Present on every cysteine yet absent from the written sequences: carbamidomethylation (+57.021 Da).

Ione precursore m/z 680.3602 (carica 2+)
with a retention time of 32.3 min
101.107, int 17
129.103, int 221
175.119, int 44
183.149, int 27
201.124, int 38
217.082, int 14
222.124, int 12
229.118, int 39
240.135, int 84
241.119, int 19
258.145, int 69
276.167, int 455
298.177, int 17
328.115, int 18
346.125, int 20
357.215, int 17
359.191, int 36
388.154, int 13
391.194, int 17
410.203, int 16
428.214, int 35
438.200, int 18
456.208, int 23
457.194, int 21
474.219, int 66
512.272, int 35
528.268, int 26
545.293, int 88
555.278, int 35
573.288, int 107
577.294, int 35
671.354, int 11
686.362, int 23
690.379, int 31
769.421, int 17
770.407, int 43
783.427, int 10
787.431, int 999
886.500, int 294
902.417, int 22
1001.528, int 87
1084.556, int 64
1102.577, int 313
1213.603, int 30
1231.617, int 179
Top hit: KETDVPISVDTR
Match confidence: firm
Other candidates: nothing close
Modified residues: none
Molecular formula: C57H98N16O22
Theoretical neutral mass: 1358.7042 Da
Explained intensity: 88%
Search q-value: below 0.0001
Protein match: dihydropteroate synthase (folP-B, A0A0B7GYE8)
Residues: 91-102
Observed mass: 1358.706 Da
Stretches of unproven order: S8-V9
Ions assigned:
175.119: y1
276.167: y2
391.194: y3
577.294: y5
690.379: y6
787.431: y7
886.500: y8
1001.528: y9
1102.577: y10
1231.617: y11
258.145: b2
359.191: b3
474.219: b4
573.288: b5
783.427: b7
1084.556: b10
769.421: y7-H2O
770.407: y7-NH3
1213.603: y11-H2O
240.135: b2-H2O
241.119: b2-NH3
456.208: b4-H2O
457.194: b4-NH3
555.278: b5-H2O
101.107: a1
545.293: a5
671.354: p-H2O 2+
201.124: int. IS
217.082: int. TD
298.177: int. PIS
328.115: int. ETD-H2O
346.125: int. ETD
512.272: int. PISVD

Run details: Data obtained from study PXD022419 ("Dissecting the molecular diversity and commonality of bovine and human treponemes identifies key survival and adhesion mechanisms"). Experimental condition: organism: Treponema phagedenis; material: cell pellet. Digestion was done with trypsin. Instrument: Q Exactive.